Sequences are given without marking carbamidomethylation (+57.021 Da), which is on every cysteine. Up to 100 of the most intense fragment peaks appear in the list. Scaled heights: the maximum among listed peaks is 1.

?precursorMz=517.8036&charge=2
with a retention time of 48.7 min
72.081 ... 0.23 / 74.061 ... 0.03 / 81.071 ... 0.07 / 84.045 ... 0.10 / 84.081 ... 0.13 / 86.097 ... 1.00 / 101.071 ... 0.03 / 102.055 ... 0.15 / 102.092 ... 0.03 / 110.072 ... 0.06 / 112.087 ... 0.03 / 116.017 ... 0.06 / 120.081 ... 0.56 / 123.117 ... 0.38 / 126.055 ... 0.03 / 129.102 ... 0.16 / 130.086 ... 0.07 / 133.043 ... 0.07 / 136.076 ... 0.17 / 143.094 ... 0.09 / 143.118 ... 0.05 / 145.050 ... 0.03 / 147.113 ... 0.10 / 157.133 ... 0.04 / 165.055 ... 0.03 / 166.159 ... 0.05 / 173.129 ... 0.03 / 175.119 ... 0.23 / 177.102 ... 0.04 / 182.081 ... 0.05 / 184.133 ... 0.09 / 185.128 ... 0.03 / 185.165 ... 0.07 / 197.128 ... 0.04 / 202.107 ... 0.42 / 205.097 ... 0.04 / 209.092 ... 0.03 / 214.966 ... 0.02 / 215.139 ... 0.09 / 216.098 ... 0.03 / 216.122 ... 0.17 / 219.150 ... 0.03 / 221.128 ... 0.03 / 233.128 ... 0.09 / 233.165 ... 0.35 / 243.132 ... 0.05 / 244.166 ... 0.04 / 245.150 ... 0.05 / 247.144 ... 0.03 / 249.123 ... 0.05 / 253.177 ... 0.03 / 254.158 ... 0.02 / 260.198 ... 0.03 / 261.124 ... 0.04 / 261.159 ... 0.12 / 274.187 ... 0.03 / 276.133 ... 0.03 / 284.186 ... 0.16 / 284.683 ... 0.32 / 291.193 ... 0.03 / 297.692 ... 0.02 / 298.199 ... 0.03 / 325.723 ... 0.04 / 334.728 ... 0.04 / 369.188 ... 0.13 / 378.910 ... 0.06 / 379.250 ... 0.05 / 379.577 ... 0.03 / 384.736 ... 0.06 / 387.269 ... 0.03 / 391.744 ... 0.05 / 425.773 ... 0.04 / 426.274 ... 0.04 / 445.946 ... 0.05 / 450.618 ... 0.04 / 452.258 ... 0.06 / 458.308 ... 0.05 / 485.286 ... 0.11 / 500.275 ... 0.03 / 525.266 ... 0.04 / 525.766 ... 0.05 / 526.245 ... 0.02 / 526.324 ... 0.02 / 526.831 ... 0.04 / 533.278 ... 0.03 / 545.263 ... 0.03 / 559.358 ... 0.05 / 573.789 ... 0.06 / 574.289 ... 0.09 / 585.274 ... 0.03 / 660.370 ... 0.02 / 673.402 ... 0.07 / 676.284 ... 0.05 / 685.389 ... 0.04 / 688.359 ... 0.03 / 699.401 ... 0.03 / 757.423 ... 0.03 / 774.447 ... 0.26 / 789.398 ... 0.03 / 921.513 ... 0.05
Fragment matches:
175.119,y1
274.187,y2
387.269,y3
458.308,y4
559.358,y5
673.402,y6
774.447,y7
921.513,y8
261.159,b2
757.423,y7-NH3
452.258,y8-H2O²⁺
233.165,a2
72.081,Imm-V
74.061,Imm-T
86.097,Imm-L/I
112.087,Imm-R-NH3
120.081,Imm-F
Matches: {"IFTNTALVR": 0.99}
Mass error: +0.6 ppm
From protein: NADH dehydrogenase subunit 11 (nad11, A0A5J6CBK2)
Residues: 72-80
Organism: Ectocarpus siliculosus
Neutral mass: 1033.593 Da
Residues whose order the peaks leave open: none

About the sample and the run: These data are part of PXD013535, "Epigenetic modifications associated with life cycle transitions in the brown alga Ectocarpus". Species: Ectocarpus siliculosus. The sample: strain: Ec32; material: histones from isolated nuclei; extract: acid-extracted histones, SDS-PAGE gel band, protease digest. Digestion was done with trypsin. Data were collected with HCD fragmentation on Q Exactive HF-X.